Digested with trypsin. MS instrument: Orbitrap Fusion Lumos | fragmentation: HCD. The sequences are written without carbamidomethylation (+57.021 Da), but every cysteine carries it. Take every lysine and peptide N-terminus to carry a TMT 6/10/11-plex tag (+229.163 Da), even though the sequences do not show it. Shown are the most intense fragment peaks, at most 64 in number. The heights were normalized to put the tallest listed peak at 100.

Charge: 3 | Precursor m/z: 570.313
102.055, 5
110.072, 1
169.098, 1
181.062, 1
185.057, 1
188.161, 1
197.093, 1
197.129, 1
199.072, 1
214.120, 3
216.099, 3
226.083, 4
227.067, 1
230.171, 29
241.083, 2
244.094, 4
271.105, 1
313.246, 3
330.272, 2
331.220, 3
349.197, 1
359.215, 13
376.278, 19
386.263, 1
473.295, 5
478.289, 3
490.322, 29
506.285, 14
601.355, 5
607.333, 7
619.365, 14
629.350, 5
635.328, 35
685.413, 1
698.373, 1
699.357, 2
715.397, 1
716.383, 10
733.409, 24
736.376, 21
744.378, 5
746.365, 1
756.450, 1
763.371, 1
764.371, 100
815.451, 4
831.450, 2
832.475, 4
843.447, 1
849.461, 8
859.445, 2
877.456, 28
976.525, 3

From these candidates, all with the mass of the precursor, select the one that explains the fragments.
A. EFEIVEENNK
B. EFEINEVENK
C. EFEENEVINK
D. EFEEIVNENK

Answer: D

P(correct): 0.99
Fragment assignments: Imm-E = 102.055 | int(VN) = 214.120 | int(NE-CO) = 216.099 | int(NE-H2O) = 226.083 | whole tag = 230.171 | int(NE) = 244.094 | a1 = 331.220 | b1 = 359.215 | y1 = 376.278 | y2-NH3 = 473.295 | a2 = 478.289 | y2 = 490.322 | b2 = 506.285 | y3-H2O = 601.355 | a3 = 607.333 | y3 = 619.365 | b3 = 635.328 | y4-H2O = 715.397 | y4-NH3 = 716.383 | y4 = 733.409 | a4 = 736.376 | b4-H2O = 746.365 | b4 = 764.371 | y5-NH3 = 815.451 | y5 = 832.475 | a5 = 849.461 | b5-H2O = 859.445 | b5 = 877.456 | b6 = 976.525